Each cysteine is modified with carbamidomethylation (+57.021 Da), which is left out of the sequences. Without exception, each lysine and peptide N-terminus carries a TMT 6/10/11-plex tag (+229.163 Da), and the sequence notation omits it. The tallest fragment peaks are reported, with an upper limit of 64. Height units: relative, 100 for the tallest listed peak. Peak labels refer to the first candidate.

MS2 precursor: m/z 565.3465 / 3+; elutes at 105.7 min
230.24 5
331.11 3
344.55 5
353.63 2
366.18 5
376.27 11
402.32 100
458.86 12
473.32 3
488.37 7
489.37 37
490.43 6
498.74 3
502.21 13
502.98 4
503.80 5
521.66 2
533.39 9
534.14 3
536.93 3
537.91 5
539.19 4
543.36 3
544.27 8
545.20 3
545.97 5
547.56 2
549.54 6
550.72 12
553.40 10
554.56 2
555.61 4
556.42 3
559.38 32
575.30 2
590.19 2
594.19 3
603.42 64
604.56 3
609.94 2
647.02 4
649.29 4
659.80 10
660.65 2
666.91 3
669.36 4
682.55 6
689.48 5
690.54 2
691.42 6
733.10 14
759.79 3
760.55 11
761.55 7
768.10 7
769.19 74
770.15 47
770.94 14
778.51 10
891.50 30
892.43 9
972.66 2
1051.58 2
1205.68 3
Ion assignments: {"376.27": "y1 +K", "489.37": "y2 +I", "691.42": "y4 +SD", "778.51": "y5 +S", "891.50": "y6 +L", "503.80": "y7²⁺ +D", "682.55": "y8²⁺ +K", "402.32": "b3²⁺ +TKD", "458.86": "b4²⁺ +L", "502.21": "b5²⁺ +S", "545.97": "b6²⁺ +S", "1205.68": "b7 +D", "603.42": "b7²⁺", "659.80": "b8²⁺ +I", "559.38": "p-H2O³⁺", "490.43": "y2 M+1", "892.43": "y6 M+1"}
Candidates:
* TKDLSSDIK, probability 0.99
Modifications: only the fixed ones; Calculated mass: 1693.0230 Da; Matched intensity: 52%

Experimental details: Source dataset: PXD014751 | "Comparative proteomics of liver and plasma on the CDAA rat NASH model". The sample was sourced from Rattus norvegicus. Recorded for this sample: strain: Han Wistar (RjHan:WI); time: 12 weeks on diet; diet: CDAA and CSAA animals mixed in one TMT plex. The peptides result from digestion with trypsin. The fragmentation method was CID, and the measurements were made on Orbitrap Fusion Lumos. Fragment tolerance: 0.5 m/z.